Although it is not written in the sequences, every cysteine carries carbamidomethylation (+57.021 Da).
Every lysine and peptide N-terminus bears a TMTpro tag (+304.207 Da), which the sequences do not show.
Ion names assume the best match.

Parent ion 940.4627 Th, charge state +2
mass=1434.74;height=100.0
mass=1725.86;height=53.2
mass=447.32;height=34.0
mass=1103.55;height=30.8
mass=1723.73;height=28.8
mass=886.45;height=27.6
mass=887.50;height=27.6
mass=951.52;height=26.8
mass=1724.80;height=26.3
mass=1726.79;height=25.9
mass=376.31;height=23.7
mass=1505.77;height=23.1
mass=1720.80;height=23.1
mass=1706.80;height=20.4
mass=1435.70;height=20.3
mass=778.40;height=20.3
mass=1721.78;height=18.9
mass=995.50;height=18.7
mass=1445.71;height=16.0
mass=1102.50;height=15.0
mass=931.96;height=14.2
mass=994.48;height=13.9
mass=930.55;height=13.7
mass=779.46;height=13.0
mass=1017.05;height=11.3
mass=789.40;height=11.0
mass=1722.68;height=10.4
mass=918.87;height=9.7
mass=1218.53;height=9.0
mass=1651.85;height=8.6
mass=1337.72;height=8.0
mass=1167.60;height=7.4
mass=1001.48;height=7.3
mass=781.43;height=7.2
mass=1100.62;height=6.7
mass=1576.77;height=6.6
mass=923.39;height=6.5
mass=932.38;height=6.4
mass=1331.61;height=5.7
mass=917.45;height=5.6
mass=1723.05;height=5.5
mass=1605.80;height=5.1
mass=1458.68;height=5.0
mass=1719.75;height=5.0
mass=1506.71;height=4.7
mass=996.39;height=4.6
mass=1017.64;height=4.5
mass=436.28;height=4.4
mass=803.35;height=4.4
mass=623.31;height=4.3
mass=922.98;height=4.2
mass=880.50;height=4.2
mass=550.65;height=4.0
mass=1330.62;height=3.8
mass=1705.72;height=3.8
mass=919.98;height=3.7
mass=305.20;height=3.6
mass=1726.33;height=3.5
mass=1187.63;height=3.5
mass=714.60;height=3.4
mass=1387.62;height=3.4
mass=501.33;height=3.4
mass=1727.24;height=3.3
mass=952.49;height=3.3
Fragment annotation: 886.45 y7, 1001.48 y8, 501.33 y8++, 1102.50 y9, 1330.62 y11, 436.28 b1, 778.40 b4, 994.48 b6, 1705.72 b12, 1576.77 a11, 779.46 b4 iso1
Rank 1: MNLDTDTQYAFTR
Match confidence: likely
Also possible: nothing close
Neutral mass: 1878.911 Da

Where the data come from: Material from Streptomyces formicae was analysed. Recorded for this sample: material: whole-cell biomass; medium: SFM agar; time: 5 days growth. The digest was prepared with trypsin. The measurements used Orbitrap Eclipse as the mass spectrometer and CID for fragmentation. Low-resolution MS/MS; allow 0.5 m/z on fragment masses.